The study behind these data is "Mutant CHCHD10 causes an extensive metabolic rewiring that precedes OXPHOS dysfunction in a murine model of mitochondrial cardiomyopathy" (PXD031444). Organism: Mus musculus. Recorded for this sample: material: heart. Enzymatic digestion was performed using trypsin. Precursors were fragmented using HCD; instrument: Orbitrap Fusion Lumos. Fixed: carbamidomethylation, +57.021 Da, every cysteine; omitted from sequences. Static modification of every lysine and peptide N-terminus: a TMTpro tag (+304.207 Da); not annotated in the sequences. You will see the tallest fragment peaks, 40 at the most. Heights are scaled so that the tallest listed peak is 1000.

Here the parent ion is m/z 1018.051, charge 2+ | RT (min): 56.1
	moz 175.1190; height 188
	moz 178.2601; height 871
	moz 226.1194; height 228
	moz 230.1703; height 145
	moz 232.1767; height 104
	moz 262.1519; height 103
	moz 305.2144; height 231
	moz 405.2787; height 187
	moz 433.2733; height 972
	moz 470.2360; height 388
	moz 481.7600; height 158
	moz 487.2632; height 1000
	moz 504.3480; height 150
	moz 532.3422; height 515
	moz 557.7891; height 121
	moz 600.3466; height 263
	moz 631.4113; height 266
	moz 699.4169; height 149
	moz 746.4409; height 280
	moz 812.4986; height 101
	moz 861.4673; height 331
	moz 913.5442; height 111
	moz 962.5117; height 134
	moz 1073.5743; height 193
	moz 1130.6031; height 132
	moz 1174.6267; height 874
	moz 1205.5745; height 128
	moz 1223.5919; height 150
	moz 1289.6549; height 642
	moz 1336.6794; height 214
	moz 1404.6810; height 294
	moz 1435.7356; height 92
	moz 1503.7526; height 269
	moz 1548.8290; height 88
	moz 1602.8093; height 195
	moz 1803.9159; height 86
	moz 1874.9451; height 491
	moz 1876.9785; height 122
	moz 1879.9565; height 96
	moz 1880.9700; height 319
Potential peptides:
- QVVDDTCTLVIPQSR (99%)
Chemical formula: C80[13C]7H148N22[15N]2O29S; Monoisotopic mass: 2034.0740 Da; Explained intensity: 77%; Species: Mus musculus; Precursor neutral mass: 2034.087 Da
Ion assignments:
	moz 175.1190; height 188; ion y1
	moz 178.2601; height 871; ion ?
	moz 226.1194; height 228; ion int PQ
	moz 230.1703; height 145; ion ?
	moz 232.1767; height 104; ion ?
	moz 262.1519; height 103; ion y2
	moz 305.2144; height 231; ion intact tag
	moz 405.2787; height 187; ion a1
	moz 433.2733; height 972; ion b1
	moz 470.2360; height 388; ion y4-NH3
	moz 481.7600; height 158; ion ?
	moz 487.2632; height 1000; ion y4
	moz 504.3480; height 150; ion a2
	moz 532.3422; height 515; ion b2
	moz 557.7891; height 121; ion ?
	moz 600.3466; height 263; ion y5
	moz 631.4113; height 266; ion b3
	moz 699.4169; height 149; ion y6
	moz 746.4409; height 280; ion b4
	moz 812.4986; height 101; ion y7
	moz 861.4673; height 331; ion b5
	moz 913.5442; height 111; ion y8
	moz 962.5117; height 134; ion b6
	moz 1073.5743; height 193; ion y9
	moz 1130.6031; height 132; ion ?
	moz 1174.6267; height 874; ion y10
	moz 1205.5745; height 128; ion b8-H2O
	moz 1223.5919; height 150; ion b8
	moz 1289.6549; height 642; ion y11
	moz 1336.6794; height 214; ion b9
	moz 1404.6810; height 294; ion y12
	moz 1435.7356; height 92; ion b10
	moz 1503.7526; height 269; ion y13
	moz 1548.8290; height 88; ion b11
	moz 1602.8093; height 195; ion y14
	moz 1803.9159; height 86; ion ?
	moz 1874.9451; height 491; ion ?
	moz 1876.9785; height 122; ion ?
	moz 1879.9565; height 96; ion ?
	moz 1880.9700; height 319; ion ?